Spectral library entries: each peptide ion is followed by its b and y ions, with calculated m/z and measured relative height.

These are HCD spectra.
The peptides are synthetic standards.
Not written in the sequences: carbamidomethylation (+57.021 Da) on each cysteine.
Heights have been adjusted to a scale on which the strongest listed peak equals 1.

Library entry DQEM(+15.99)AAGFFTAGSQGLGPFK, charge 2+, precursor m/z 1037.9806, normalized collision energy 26
[
147.113 [0.06] y1
244.093 [0.21] b2
373.135 [0.25] b3
391.234 [0.18] y3
448.255 [0.52] y4
520.171 [0.30] b4
561.340 [0.08] y5
591.208 [0.30] b5
618.361 [0.29] y6
662.245 [0.30] b6
719.266 [0.18] b7
746.420 [0.08] y7
833.452 [0.14] y8
851.917 [0.06] y17^2+
866.335 [0.22] b8
890.473 [0.62] y9
916.438 [0.05] y18^2+
961.510 [0.43] y10
1013.403 [0.09] b9
1062.558 [0.62] y11
1114.451 [0.06] b10
1185.488 [0.02] b11
1209.626 [0.83] y12
1242.510 [0.02] b12
1356.695 [0.30] y13
1413.716 [1.00] y14
1484.753 [0.42] y15
1555.790 [0.23] y16
1627.706 [0.02] b16
1702.826 [0.02] y17
]

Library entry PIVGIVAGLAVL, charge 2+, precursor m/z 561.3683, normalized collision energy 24
[
132.102 [0.22] y1
211.144 [0.66] b2
231.170 [0.11] y2
891.566 [0.10] b10
911.592 [1.00] y10
]

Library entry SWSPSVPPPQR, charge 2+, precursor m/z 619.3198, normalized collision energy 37
[
175.119 [0.05] y1
274.119 [0.15] b2
297.672 [0.09] y5^2+
303.178 [0.01] y2
361.151 [0.03] b3
400.230 [0.05] y3
439.248 [0.01] y8^2+
497.283 [0.13] y4
594.336 [1.00] y5
693.404 [0.07] y6
780.436 [0.10] y7
877.489 [0.29] y8
964.521 [0.17] y9
]

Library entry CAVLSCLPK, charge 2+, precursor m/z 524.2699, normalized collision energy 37
[
147.113 [1.00] y1
232.075 [0.34] b2
244.166 [0.49] y2
331.143 [0.19] b3
357.250 [0.04] y3
517.280 [0.03] y4
604.312 [0.13] y5
717.396 [0.21] y6
816.465 [0.12] y7
]

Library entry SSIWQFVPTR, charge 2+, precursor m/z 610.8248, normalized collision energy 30
[
175.071 [0.07] b2
175.119 [0.10] y1
276.167 [0.02] y2
288.155 [0.11] b3
373.219 [0.75] y3
467.251 [0.13] y7^2+
472.288 [0.37] y4
474.235 [0.15] b4
523.793 [0.01] y8^2+
602.293 [0.05] b5
619.356 [1.00] y5
747.415 [0.86] y6
749.362 [0.04] b6
848.430 [0.01] b7
933.494 [0.81] y7
1046.578 [0.06] y8
]

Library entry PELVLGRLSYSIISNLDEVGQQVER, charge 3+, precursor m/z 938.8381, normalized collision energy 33
[
175.119 [0.72] y1
227.103 [0.71] b2
304.162 [0.27] y2
340.187 [0.63] b3
403.230 [0.16] y3
439.255 [0.42] b4
483.293 [0.10] b9^2+
531.289 [0.18] y4
608.340 [0.45] b11^2+
664.882 [0.12] b12^2+
716.369 [1.00] y6
815.437 [0.42] y7
944.480 [0.54] y8
1059.506 [0.91] y9
1128.641 [0.22] b10
1172.591 [0.41] y10
1206.642 [0.24] b22^2+
1215.673 [0.41] b11
1286.634 [0.39] y11
1328.757 [0.45] b12
1373.666 [0.50] y12
]

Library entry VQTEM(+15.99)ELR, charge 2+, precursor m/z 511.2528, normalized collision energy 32
[
175.119 [0.11] y1
228.134 [0.43] b2
282.644 [0.01] y4^2+
288.203 [0.16] y2
329.182 [0.04] b3
347.165 [0.02] y5^2+
397.689 [0.02] y6^2+
417.246 [0.08] y3
458.225 [0.01] b4
564.281 [0.12] y4
693.324 [0.16] y5
734.303 [0.01] b6
794.371 [1.00] y6
922.430 [0.07] y7
]

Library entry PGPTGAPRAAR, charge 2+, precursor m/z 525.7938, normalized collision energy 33
[
155.081 [0.21] b2
175.119 [0.59] y1
317.193 [0.05] y3
349.706 [0.03] y7^2+
448.757 [1.00] y9^2+
477.267 [0.93] y10^2+
481.241 [0.10] b6
570.347 [0.18] y5
698.406 [0.11] y7
734.394 [0.04] b8
799.453 [0.09] y8
876.469 [0.39] b10
953.528 [0.18] y10
]

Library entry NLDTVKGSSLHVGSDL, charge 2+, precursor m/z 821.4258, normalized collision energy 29
[
132.102 [0.02] y1
228.134 [0.58] b2
247.129 [0.10] y2
334.161 [0.05] y3
343.161 [0.21] b3
391.182 [0.06] y4
444.209 [0.39] b4
490.251 [0.35] y5
543.277 [0.17] b5
550.291 [0.10] y11^2+
576.804 [1.00] b11^2+
599.825 [0.04] y12^2+
626.338 [0.36] b12^2+
627.310 [0.40] y6
650.349 [0.17] y13^2+
654.849 [0.18] b13^2+
698.365 [0.18] b14^2+
707.862 [0.27] y14^2+
728.394 [0.05] b7
740.394 [0.08] y7
755.878 [0.60] b15^2+
764.404 [0.16] y15^2+
815.426 [0.06] b8
827.426 [0.08] y8
902.458 [0.04] b9
914.458 [0.11] y9
971.479 [0.65] y10
1015.542 [0.33] b10
1099.574 [0.64] y11
1152.601 [0.29] b11
1198.643 [0.20] y12
1251.669 [0.06] b12
1299.690 [0.17] y13
1414.717 [0.22] y14
]

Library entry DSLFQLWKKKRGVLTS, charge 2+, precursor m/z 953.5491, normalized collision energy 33
[
203.066 [0.24] b2
207.098 [0.06] y2
316.150 [0.82] b3
463.219 [0.52] b4
508.832 [0.03] y9^2+
591.277 [0.33] b5
601.872 [0.13] y10^2+
632.373 [0.39] y6
658.414 [0.20] y11^2+
704.361 [0.25] b6
715.917 [0.12] b11^2+
722.443 [0.27] y12^2+
744.428 [0.06] b12^2+
760.468 [0.55] y7
793.962 [0.38] b13^2+
795.978 [0.50] y13^2+
850.504 [0.54] b14^2+
852.520 [0.18] y14^2+
888.562 [0.81] y8
890.441 [0.11] b7
896.036 [0.41] y15^2+
901.028 [0.36] b15^2+
1016.657 [0.86] y9
1146.631 [0.08] b9
1202.737 [1.00] y10
1315.821 [0.45] y11
1443.879 [0.19] y12
]

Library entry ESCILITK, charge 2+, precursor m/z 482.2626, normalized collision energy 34
[
147.113 [0.34] y1
217.082 [0.03] b2
248.160 [1.00] y2
361.245 [0.45] y3
374.225 [0.05] y6^2+
377.113 [0.03] b3
417.741 [0.01] y7^2+
474.329 [0.66] y4
490.197 [0.01] b4
587.413 [0.33] y5
603.281 [0.01] b5
747.443 [0.16] y6
834.475 [0.06] y7
]

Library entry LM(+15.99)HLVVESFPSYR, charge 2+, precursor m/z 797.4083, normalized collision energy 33
[
175.119 [0.22] y1
261.127 [0.23] b2
338.182 [0.03] y2
398.186 [0.49] b3
425.214 [0.03] y3
511.270 [0.23] b4
522.267 [0.25] y4
610.338 [0.15] b5
667.349 [0.32] y11^2+
669.336 [0.13] y5
709.407 [0.08] b6
740.866 [0.04] y12^2+
756.367 [0.31] y6
885.410 [0.37] y7
984.479 [0.80] y8
1083.547 [1.00] y9
1196.631 [0.45] y10
1333.690 [0.19] y11
]